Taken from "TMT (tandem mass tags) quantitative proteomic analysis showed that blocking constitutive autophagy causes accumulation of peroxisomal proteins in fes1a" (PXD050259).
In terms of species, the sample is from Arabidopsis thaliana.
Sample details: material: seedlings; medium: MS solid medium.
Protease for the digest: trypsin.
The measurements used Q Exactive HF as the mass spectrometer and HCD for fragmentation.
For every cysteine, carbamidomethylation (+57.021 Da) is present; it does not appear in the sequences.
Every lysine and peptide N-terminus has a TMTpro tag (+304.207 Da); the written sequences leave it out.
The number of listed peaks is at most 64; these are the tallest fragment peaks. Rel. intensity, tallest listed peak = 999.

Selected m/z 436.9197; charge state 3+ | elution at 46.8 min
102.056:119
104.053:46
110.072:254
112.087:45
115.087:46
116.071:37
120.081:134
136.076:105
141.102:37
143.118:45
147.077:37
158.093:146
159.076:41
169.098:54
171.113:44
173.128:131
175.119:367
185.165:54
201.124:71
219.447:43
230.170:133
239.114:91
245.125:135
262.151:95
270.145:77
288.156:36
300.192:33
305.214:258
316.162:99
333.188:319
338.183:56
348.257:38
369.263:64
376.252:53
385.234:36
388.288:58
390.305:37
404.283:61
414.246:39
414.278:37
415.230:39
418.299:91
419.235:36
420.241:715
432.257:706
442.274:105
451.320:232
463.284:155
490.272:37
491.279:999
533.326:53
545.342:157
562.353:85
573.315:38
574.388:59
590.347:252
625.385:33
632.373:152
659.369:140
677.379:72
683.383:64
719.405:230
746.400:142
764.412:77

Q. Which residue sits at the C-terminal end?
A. R = arginine.

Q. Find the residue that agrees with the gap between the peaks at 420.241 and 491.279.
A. A gap of 71.038 fits alanine (A), residue mass 71.037.

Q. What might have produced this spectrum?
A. {"DAVSSIVASR": 0.99}

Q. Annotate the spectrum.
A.
mz,ion
112.087,imm. R-NH3
143.118,AV-CO internal
158.093,y1-NH3
159.076,AS internal
171.113,AV internal
173.128,SI-CO internal
175.119,y1
201.124,SI internal
245.125,y2-NH3
262.151,y2
270.145,SSI-H2O internal
288.156,SSI internal
300.192,SIV internal
305.214,intact tag
316.162,y3-NH3
333.188,y3
414.246,y4-H2O
415.230,y4-NH3
420.241,b1
432.257,y4
463.284,a2
491.279,b2
545.342,y5
562.353,a3
590.347,b3
632.373,y6
659.369,b4-H2O
677.379,b4
719.405,y7
746.400,b5-H2O
764.412,b5